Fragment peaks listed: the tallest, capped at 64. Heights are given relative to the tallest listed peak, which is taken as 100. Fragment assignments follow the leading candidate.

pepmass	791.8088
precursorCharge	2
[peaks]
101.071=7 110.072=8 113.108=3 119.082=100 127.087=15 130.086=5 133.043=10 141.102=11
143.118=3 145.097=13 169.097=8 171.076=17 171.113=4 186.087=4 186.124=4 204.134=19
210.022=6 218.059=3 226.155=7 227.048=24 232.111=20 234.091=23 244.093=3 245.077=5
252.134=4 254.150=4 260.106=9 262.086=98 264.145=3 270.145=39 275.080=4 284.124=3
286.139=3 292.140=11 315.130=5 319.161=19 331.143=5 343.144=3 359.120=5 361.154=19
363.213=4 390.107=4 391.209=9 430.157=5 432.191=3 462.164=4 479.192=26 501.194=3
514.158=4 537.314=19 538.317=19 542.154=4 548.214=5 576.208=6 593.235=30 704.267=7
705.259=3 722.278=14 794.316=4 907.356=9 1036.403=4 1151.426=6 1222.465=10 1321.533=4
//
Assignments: [(204.134, "y1"), (319.161, "y2"), (479.192, "y3"), (593.235, "y4"), (722.278, "y5"), (907.356, "y7"), (1036.403, "y8"), (1151.426, "y9"), (1222.465, "y10"), (1321.533, "y11"), (262.086, "b2"), (361.154, "b3"), (432.191, "b4"), (186.124, "y1-H2O"), (462.164, "y3-NH3"), (704.267, "y5-H2O"), (343.144, "b3-H2O"), (234.091, "a2"), (143.118, "int. VA-CO"), (171.113, "int. VA"), (186.087, "int. NA"), (232.111, "int. C(cam)V-CO"), (244.093, "int. EN"), (245.077, "int. DE"), (260.106, "int. C(cam)V"), (275.080, "int. NC(cam)"), (286.139, "int. VAD"), (315.130, "int. ENA"), (331.143, "int. C(cam)VA"), (359.120, "int. DEN"), (390.107, "int. NC(cam)D"), (430.157, "int. ADEN"), (133.043, "Imm-C(cam)")]
Putative peptide: TC(cam)VADENAENC(cam)DK(cam)
Reliability: moderate
Other possibilities: TC(cam)VADENAENC(cam)D(cam)K (very low)
These differ only in where the modification sits.

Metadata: Taxon: Rattus norvegicus. Conditions of this sample: method: nanoLC-MS/MS, data-dependent acquisition, label-free. Peptides were produced with trypsin as the protease.